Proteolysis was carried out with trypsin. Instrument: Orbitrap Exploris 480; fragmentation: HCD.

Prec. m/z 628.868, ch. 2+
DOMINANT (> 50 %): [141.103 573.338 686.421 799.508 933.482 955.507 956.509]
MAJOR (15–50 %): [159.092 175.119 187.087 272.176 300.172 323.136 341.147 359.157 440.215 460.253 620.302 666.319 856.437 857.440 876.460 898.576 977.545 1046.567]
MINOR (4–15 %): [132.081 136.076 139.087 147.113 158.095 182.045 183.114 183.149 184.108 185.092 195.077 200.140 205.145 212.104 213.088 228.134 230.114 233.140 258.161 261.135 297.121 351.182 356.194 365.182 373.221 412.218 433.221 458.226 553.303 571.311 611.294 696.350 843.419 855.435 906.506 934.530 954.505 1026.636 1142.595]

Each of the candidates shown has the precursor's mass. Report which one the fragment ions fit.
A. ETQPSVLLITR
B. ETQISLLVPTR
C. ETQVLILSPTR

Option C: ETQVLILSPTR. For the b and y ions, the match counts are 4 for A, 5 for B and 11 for C.

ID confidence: 0.99
Fragment assignments: 158.10 -> y1-NH3; 175.12 -> y1; 213.09 -> b2-H2O; 341.15 -> b3-H2O; 356.19 -> y3-NH3; 359.16 -> b3; 373.22 -> y3; 440.22 -> b4-H2O; 458.23 -> b4; 460.25 -> y4; 553.30 -> b5-H2O; 571.31 -> b5; 573.34 -> y5; 686.42 -> y6; 799.51 -> y7; 898.58 -> y8; 1026.64 -> y9